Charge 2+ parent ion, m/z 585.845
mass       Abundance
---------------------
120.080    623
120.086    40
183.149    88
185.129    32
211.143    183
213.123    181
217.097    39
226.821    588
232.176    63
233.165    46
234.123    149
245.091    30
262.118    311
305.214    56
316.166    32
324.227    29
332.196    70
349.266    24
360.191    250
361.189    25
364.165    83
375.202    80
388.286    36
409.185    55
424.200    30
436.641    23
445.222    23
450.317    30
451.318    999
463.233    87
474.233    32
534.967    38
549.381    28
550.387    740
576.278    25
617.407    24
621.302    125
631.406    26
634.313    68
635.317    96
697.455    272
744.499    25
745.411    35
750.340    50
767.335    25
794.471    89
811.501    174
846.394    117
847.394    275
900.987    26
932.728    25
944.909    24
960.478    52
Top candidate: (+42.01)-GLFNFVK(+304.21) (prob. 99%)
Chemical formula: C51[13C]7H88N10[15N]2O13
Monoisotopic mass: 1169.6769 Da
Share of listed intensity explained: 64%
Bonds covered: 5 of 6
Order taken from the database: G1-L2
Fragment annotation:
ion	m/z
y(1)+	451.318
y(2)+	550.387
imm F	120.080
int FN	262.118
y(3)+	697.455
b(3)+	360.191
b(2)+	213.123
y(4)+	811.501
int FN-CO	234.123
b(5)+	621.302
y(4)-NH3+	794.471
int LFN	375.202
a(3)+	332.196
intact tag	305.214
int FNF	409.185
a(2)+	185.129
b(4)+	474.233
int NFV	361.189

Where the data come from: The digesting enzyme was trypsin. Data acquired on Orbitrap Fusion Lumos.